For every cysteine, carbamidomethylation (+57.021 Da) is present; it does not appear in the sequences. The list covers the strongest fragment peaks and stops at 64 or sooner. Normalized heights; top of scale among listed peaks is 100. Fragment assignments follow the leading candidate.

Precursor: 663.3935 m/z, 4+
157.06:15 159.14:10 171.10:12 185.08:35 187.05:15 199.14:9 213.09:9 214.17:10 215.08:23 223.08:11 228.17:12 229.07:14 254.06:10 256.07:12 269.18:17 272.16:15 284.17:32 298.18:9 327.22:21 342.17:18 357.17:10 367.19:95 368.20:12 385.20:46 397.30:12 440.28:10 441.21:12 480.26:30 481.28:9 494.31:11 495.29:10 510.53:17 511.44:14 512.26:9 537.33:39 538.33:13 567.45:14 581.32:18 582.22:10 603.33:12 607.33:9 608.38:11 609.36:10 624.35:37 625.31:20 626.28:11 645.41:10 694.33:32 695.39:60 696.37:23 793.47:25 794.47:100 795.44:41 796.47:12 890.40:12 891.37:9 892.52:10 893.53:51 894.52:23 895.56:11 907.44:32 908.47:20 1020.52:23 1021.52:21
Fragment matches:
256.07  y2 +AR[Label:13C(6)15N(4)]
327.22  y3 +A
440.28  y4 +I
537.33  y5 +P
269.18  y5(2+)
624.35  y6 +S
695.39  y7 +A
794.47  y8 +V
893.53  y9 +V
581.32  b6
694.33  b7 +L
793.47  b8 +V
907.44  b9 +N
1020.52  b10 +I
607.33  y6-NH3
157.06  a2
254.06  a3
185.08  y1 or b2
538.33  y5 iso1
625.31  y6 iso1
696.37  y7 iso1
795.44  y8 iso1
894.52  y9 iso1
908.47  b9 iso1
Ranked matches:
1. SPPAEVLVNIIAVLNNLVVASPIAAR[Label:13C(6)15N(4)]: almost certain
Modified residues: a heavy SILAC label on R26
Elemental formula: C114[13C]6H206N28[15N]4O34
Theoretical neutral mass: 2649.5457 Da
Cleavages seen: 13 of 25
Protein match: Plakophilin-3 (PKP3, Q9Y446)
Location: 712-737
Taxon: Homo sapiens
Precursor neutral mass: 2649.545 Da
Stretches of unproven order: S1-V6, I11-L17, A25-R26

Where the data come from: Species sampled: Homo sapiens. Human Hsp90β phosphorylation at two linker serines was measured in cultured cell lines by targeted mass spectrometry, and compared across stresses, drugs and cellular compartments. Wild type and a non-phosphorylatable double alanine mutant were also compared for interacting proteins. Acquisition instrument: Orbitrap Fusion. Fragment masses are of low resolution, good to about 0.5 m/z.